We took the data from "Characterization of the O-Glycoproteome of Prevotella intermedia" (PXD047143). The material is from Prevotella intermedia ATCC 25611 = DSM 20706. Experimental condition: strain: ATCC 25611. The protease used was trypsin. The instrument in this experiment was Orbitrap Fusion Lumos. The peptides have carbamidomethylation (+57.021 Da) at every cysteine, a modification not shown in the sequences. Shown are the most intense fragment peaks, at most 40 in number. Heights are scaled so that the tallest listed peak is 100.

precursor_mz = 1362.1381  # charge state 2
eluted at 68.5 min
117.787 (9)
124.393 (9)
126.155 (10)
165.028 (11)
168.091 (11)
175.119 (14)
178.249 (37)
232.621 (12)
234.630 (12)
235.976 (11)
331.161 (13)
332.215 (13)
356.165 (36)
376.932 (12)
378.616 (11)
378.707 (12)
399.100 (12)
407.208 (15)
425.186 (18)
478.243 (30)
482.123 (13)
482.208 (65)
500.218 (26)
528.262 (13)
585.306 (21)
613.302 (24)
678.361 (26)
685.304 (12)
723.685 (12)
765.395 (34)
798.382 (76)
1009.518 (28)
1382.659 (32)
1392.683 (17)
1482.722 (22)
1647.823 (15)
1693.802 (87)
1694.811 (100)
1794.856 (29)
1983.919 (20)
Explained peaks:
y1	175.119
y3	407.208
y4	478.243
y6	678.361
y7	765.395
y9	1009.518
y12	1382.659
y15	1693.802
y16	1794.856
b3	356.165
b5	500.218
b6	613.302
b8	798.382
b4-H2O	425.186
b5-H2O	482.208
a6	585.306
y15 13C	1694.811
Rank 1: (-17.03)-QMLSGIQGMTPDVQNMMLSSIATMR (0.50); else (-17.03)-QMLSGIQGMTPDVQNMMLSSLATMR (0.50)
These differ only by I and L, which have the same mass.